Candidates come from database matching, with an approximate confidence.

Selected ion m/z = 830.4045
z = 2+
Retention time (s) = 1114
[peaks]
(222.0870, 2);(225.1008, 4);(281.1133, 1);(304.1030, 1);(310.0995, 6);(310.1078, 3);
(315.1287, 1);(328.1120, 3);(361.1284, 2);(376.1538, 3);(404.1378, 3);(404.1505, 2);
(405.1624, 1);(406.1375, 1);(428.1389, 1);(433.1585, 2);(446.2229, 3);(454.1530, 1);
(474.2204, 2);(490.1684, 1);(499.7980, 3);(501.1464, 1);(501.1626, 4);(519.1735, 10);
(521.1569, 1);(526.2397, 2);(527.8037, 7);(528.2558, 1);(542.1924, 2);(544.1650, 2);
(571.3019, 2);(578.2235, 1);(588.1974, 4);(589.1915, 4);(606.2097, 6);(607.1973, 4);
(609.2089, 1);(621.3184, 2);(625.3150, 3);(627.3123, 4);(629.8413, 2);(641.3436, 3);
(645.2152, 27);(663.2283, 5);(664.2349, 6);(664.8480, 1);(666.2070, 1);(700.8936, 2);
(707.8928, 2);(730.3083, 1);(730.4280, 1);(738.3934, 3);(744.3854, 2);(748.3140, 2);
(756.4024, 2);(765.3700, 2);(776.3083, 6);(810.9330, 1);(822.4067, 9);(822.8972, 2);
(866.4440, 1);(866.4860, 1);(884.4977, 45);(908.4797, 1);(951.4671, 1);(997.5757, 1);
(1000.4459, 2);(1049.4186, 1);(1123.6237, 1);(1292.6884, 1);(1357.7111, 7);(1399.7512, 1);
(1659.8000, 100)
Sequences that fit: {"[Acetyl]-METDSGIPGHSFVLK": "99%"}
PTMs: acetylation on the N-terminus | Chemical formula: C73H114N18O24S | Calculated mass: 1658.7974 Da | Explained intensity: 68% | Backbone bonds with an ion: 7 of 14 | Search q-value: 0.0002 | Source protein: Dehydrodolichyl diphosphate synthase complex subunit RER2 (RER2, P35196) | Location: 1-15 | Species: Saccharomyces cerevisiae | Observed mass: 1658.794 Da
Matched peaks:
  1659.80 p+
  884.50 y8+
  645.22 b6-H2O+
  519.17 b4+
  1357.71 y13+
  527.80 y10++
  776.31 b7+
  606.21 b5+
  663.23 b6+
  501.16 b4-H2O+
  588.20 b5-H2O+
  376.15 a3+
  625.32 PGHSFV internal
  748.31 a7+
  404.15 b3+
  526.24 PGHSF internal
  433.16 ETDS internal
  866.49 y8-H2O+
  730.43 y6+
  997.58 y9+
  1049.42 b10-H2O+
  1123.62 y11-H2O+

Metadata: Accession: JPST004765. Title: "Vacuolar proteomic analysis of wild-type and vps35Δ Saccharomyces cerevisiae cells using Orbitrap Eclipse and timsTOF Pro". In terms of species, the sample is from Saccharomyces cerevisiae. Digest: trypsin.